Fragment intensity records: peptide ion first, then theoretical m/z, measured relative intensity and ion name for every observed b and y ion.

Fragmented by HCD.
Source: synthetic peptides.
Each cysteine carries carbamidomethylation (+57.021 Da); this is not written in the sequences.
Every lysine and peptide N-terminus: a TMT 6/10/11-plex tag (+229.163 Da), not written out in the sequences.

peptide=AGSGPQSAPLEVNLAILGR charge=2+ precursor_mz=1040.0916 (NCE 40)
```text
885.463 100 b(8)
1194.720 88 y(11)
814.426 57 b(7)
502.282 44 b(4)
445.261 43 b(3)
301.207 41 b(1)
855.541 39 y(8)
727.394 38 b(6)
175.119 34 y(1)
358.229 28 b(2)
1265.758 28 y(12)
1352.790 28 y(13)
1778.976 21 y(18)
1224.642 20 b(11)
345.224 19 y(3)
529.346 19 y(5)
1577.901 19 y(15)
1634.922 17 y(16)
642.430 14 y(6)
756.473 14 y(7)
984.584 13 y(9)
458.309 12 y(4)
1095.600 12 b(10)
232.140 10 y(2)
1437.754 8 b(13)
1323.711 7 b(12)
1480.848 7 y(14)
1721.954 7 y(17)
1097.668 5 y(10)
982.516 4 b(9)
1550.838 4 b(14)
1621.875 3 b(15)
```

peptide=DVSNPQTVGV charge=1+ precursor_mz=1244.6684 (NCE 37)
```text
645.341 100 b(4)
345.197 86 b(1)
531.298 53 b(3)
444.266 48 b(2)
870.452 32 b(6)
600.335 20 y(6)
742.393 10 b(5)
971.500 7 b(7)
```

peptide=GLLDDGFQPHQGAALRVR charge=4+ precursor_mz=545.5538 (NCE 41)
```text
552.823 100 y(10)++
400.276 78 b(2)
800.435 71 b(6)
504.297 64 y(9)++
435.767 45 y(8)++
513.360 45 b(3)
628.387 41 b(4)
743.414 38 b(5)
175.119 29 y(1)
336.533 28 y(9)+++
287.192 22 b(1)
371.738 21 y(7)++
742.468 16 y(7)
870.527 14 y(8)
947.504 12 b(7)
368.884 10 y(10)+++
274.187 9 y(2)
616.852 5 y(11)++
718.897 5 y(13)++
430.288 3 y(3)
685.447 3 y(6)
1075.562 3 b(8)
543.373 2 y(4)
614.410 2 y(5)
690.386 2 y(12)++
776.411 2 y(14)++
1007.586 2 y(9)
```